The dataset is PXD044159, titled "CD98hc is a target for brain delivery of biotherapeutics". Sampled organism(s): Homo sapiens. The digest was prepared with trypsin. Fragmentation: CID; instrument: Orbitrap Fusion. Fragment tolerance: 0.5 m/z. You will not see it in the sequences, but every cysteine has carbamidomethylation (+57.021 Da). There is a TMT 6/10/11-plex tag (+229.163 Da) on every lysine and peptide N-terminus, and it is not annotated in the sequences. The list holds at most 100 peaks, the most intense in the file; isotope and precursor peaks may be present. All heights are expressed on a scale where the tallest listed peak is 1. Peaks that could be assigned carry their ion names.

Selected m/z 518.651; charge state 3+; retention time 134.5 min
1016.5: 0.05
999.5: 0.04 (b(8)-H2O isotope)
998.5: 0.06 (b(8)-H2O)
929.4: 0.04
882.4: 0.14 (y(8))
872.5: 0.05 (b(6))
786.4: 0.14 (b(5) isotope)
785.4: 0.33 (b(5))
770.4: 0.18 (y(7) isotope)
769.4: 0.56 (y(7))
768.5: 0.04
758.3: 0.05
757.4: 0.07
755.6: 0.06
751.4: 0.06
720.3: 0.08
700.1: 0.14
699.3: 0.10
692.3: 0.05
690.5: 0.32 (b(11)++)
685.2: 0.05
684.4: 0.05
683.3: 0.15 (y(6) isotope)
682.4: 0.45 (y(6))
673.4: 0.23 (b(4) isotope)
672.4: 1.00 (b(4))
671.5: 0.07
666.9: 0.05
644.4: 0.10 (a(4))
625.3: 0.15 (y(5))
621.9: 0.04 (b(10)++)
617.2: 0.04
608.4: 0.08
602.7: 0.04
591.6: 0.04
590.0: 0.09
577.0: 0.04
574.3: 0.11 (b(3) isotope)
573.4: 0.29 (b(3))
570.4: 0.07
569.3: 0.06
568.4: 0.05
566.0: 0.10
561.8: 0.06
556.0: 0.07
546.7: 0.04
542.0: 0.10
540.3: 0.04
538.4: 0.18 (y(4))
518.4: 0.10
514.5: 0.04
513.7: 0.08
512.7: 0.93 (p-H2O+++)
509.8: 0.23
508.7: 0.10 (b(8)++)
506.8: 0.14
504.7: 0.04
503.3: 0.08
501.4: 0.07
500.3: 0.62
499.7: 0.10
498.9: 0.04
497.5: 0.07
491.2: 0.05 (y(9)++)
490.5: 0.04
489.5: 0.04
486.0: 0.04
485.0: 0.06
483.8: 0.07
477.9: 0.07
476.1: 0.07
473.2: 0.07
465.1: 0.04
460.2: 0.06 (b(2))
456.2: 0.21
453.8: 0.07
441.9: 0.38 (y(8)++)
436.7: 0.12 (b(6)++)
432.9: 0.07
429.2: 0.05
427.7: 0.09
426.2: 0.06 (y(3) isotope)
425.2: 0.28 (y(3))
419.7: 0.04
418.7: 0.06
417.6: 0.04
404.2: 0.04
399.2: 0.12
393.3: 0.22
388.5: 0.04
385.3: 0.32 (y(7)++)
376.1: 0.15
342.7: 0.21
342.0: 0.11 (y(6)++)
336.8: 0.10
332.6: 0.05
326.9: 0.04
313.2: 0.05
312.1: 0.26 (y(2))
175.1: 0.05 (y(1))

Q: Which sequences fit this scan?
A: VMIVLSGSLLHR
Reliability: secure, 99%

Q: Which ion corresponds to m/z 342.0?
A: That peak, m/z 342.0, is y(6)++: the last 6 residues (GSLLHR), charge 2+.

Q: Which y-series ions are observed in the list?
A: y1, y2, y3, y4, y5, y6, y7, y8 and y9.